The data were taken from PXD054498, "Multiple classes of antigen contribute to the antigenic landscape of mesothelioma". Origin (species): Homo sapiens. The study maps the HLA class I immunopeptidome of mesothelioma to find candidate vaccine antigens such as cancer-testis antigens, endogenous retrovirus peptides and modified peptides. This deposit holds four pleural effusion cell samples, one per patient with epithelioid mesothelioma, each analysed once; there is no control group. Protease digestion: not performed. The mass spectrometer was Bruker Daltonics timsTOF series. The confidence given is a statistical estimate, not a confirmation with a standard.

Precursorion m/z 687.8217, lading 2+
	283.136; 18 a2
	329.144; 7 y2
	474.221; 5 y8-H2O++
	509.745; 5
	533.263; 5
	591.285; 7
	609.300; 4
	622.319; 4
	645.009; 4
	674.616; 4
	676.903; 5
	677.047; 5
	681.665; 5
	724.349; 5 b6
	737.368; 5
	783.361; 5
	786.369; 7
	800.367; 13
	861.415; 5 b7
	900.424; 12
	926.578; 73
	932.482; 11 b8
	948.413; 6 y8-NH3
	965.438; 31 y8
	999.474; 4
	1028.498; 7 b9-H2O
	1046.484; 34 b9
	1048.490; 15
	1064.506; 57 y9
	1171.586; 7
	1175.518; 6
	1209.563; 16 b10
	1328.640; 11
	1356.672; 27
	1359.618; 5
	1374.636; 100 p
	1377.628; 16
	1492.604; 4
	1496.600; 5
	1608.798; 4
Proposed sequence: YFVGKEHANYF
Certainty: near certain
Modifications: none
Calculated mass: 1373.6404 Da
Cleavages seen: 7 of 10
Protein: Signal-induced proliferation-associated 1-like protein 3 (SIPA1L3, O60292)
Position in protein: 507-517
Neutral mass: 1373.629 Da